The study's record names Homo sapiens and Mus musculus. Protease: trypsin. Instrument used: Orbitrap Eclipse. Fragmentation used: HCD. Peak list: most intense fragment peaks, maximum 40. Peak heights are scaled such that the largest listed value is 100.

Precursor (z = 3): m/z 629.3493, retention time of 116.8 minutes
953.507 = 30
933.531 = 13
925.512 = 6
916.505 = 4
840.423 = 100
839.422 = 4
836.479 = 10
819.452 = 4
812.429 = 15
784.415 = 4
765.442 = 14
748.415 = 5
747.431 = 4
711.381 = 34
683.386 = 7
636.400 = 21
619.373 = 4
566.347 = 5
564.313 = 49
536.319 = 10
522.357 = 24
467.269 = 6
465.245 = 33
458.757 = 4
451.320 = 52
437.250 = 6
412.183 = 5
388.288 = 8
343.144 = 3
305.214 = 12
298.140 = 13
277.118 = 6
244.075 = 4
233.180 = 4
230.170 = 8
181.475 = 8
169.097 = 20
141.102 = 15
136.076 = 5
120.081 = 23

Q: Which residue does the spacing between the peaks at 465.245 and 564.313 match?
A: gap=99.068; residue=valine (V); residue mass=99.068

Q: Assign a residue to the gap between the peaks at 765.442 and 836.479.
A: Peak-to-peak difference 71.037; matches alanine (A), residue mass 71.037.

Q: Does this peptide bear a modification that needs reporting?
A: Yes, this peptide has a TMTpro tag on the N-terminus, carbamidomethylation on C1 and a TMTpro tag on K11.

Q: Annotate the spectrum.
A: 120.08 = imm(F); 141.10 = int PA-CO; 169.10 = int PA; 277.12 = int FE; 298.14 = int PAE; 305.21 = intact tag; 412.18 = int PAEN; 437.25 = a1; 451.32 = y1; 458.76 = y6-NH3++; 465.25 = b1; 467.27 = y6++; 522.36 = y2; 536.32 = a2; 564.31 = b2; 619.37 = y3-NH3; 636.40 = y3; 683.39 = a3; 711.38 = b3; 747.43 = y4-H2O; 748.42 = y4-NH3; 765.44 = y4; 812.43 = a4; 819.45 = y5-NH3; 836.48 = y5; 840.42 = b4; 916.51 = y6-NH3; 925.51 = a5; 933.53 = y6; 953.51 = b5

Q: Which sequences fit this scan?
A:
1. [TMTpro]-C[Carbamidomethyl]VFELPAENAK[TMTpro], probability 99%

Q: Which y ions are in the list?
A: y1, y2, y3, y4, y5 and y6.